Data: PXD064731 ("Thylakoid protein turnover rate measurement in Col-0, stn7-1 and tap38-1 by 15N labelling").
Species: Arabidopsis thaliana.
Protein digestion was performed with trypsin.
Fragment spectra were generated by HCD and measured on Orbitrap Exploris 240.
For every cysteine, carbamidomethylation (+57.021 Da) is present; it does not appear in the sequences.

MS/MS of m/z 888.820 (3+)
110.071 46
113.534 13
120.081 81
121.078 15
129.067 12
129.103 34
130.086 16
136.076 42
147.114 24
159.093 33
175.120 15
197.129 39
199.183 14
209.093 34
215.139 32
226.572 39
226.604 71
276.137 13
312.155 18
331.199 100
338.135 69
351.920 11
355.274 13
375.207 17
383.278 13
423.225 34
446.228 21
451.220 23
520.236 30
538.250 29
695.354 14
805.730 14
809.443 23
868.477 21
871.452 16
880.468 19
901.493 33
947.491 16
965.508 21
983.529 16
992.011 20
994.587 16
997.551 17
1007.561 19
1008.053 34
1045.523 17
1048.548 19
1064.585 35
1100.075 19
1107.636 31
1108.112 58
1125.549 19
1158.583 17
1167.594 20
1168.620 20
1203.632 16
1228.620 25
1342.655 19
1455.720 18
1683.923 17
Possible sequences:
- [Gln->pyro-Glu]-QPEISLNVTEHVLDIIAHILDPSK (90%)
Intensity explained: 34%
Cleavages seen: 10 of 23
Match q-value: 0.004
Annotation: 147.114 y1; 331.199 y3; 446.228 y4; 809.443 y7; 1007.561 y18^2+; 209.093 b2; 338.135 b3; 451.220 b4; 538.250 b5; 965.508 b9; 129.103 y1-H2O; 130.086 y1-NH3; 520.236 b5-H2O; 947.491 b9-H2O; 423.225 a4; 110.071 imm. H